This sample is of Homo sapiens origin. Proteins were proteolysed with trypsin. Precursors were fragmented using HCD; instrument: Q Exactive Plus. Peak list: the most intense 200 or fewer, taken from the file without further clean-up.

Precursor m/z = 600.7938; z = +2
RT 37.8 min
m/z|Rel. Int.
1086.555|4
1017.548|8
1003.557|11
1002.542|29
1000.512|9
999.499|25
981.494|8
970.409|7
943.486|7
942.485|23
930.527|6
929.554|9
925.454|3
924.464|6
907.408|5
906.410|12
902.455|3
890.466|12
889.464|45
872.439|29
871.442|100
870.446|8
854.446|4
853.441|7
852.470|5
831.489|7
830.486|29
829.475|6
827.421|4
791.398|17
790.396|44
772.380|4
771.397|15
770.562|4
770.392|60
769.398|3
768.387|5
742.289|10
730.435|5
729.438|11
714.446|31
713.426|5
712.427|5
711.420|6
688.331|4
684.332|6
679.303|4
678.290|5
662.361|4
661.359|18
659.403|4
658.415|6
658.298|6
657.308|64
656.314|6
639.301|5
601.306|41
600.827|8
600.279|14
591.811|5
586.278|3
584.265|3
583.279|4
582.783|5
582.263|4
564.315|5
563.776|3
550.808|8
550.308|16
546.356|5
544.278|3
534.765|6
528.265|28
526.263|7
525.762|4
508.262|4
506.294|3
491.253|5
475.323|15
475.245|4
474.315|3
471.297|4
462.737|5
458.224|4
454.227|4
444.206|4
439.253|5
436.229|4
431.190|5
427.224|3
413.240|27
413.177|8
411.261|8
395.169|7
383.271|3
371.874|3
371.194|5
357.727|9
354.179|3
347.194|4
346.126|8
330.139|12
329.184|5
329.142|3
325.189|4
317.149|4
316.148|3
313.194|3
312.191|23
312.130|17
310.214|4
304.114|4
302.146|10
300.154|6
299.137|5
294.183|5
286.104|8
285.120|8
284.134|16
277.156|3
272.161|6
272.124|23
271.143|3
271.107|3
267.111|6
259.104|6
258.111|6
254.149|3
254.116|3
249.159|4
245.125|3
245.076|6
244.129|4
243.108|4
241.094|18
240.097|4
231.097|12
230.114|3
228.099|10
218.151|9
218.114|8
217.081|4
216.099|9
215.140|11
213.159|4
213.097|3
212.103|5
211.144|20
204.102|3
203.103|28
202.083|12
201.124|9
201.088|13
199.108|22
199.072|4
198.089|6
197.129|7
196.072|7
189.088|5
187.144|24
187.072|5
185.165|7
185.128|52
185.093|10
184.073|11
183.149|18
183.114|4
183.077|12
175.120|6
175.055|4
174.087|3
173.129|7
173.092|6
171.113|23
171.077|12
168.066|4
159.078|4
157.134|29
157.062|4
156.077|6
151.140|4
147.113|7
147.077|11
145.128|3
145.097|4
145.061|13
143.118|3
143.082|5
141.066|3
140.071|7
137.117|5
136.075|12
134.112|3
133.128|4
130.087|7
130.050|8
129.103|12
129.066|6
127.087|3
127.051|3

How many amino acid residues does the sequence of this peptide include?
12 residues long.

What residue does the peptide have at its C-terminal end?
The residue is arginine (R).

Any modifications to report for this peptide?
Yes; a heavy SILAC label on R12.

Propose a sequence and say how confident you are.
  GGSGATLEDLDR[Label:13C(6)15N(4)]	confident, 99%

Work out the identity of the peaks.
y1 185.128, y2 300.154, y3 413.240, y4 528.265, y5 657.308, y6 770.392, y7 871.442, y7(2+) 436.229, y8 942.485, y9 999.499, b3 202.083, b4 259.104, b5 330.139, b6 431.190, b7 544.278, y5-H2O 639.301, y8-H2O 924.464, y8-NH3 925.454, y8-H2O(2+) 462.737, y9-H2O 981.494, y9-H2O(2+) 491.253, y10-H2O(2+) 534.765, b3-H2O 184.073, b4-H2O 241.094, b5-H2O 312.130, b6-H2O 413.177, b7-H2O 526.263, a3 174.087, a5 302.146, int(SGA-H2O) 198.089, int(GAT-H2O) 212.103, int(SGA) 216.099, int(GAT) 230.114, int(SGAT) 317.149, y6 iso1 771.397, y7 iso1 872.439, y8 iso1 943.486

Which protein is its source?
Breast cancer anti-estrogen resistance protein 1 (BCAR1, P56945), residues 567 to 578.

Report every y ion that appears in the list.
y1, y2, y3, y4, y5, y6, y7, y8 and y9.

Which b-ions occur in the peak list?
b3, b4, b5, b6 and b7.

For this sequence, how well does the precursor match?
With a calculated m/z of 600.7902, the error comes to +6.1 ppm.